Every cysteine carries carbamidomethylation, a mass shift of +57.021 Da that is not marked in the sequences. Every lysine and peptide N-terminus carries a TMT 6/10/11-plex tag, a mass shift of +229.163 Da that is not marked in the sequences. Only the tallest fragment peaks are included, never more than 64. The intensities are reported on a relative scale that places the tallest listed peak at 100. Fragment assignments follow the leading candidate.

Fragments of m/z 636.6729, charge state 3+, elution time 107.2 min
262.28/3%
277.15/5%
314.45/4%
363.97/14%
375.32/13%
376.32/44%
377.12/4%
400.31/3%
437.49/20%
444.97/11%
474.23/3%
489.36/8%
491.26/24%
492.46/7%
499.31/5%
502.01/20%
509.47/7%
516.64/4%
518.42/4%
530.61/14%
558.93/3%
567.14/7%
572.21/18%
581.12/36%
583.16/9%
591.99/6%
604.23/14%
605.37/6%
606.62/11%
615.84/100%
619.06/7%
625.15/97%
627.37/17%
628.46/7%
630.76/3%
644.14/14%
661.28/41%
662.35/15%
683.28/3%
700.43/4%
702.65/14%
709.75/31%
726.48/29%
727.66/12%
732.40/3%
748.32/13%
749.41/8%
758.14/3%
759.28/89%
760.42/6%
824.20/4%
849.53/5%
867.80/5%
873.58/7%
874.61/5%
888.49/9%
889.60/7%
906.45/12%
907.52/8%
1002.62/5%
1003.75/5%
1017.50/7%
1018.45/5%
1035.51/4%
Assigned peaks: [(262.28, "y2"), (376.32, "y3"), (491.26, "y4"), (604.23, "y5"), (661.28, "y6"), (748.32, "y7"), (849.53, "y8"), (906.45, "y9"), (1035.51, "y10"), (518.42, "y10^2+"), (591.99, "y11^2+"), (400.31, "b2"), (499.31, "b3"), (627.37, "b4"), (726.48, "b5"), (363.97, "b5^2+"), (873.58, "b6"), (437.49, "b6^2+"), (1002.62, "b7"), (502.01, "b7^2+"), (530.61, "b8^2+"), (581.12, "b9^2+"), (709.75, "b12^2+"), (474.23, "y4-NH3"), (1017.50, "y10-H2O"), (700.43, "b12-H2O^2+"), (492.46, "y4 iso1"), (605.37, "y5 iso1"), (628.46, "b4 iso1"), (662.35, "y6 iso1"), (727.66, "b5 iso1"), (749.41, "y7 iso1"), (874.61, "b6 iso1"), (907.52, "y9 iso1")]
Suggested sequence: AVVQVFEGTSGIDNSR
How sure: 99%
Modifications: only the fixed ones
Calculated mass: 1906.9951 Da
Precursor mass error: +0.9 ppm
Bonds covered: 13 of 15
Species: Paratrimastix pyriformis
Order not shown by the fragments: A1-V2, S15-R16

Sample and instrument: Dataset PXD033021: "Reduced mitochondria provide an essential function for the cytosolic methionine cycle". The sample under study is from Paratrimastix pyriformis. The sample: material: cells; tmt channels: differential centrifugation subcellular fractions (LOPIT). The protein sample was treated with trypsin for digestion. Tandem mass spectra were obtained on Orbitrap Fusion by means of CID fragmentation. Expect fragment mass errors of up to 0.5 m/z.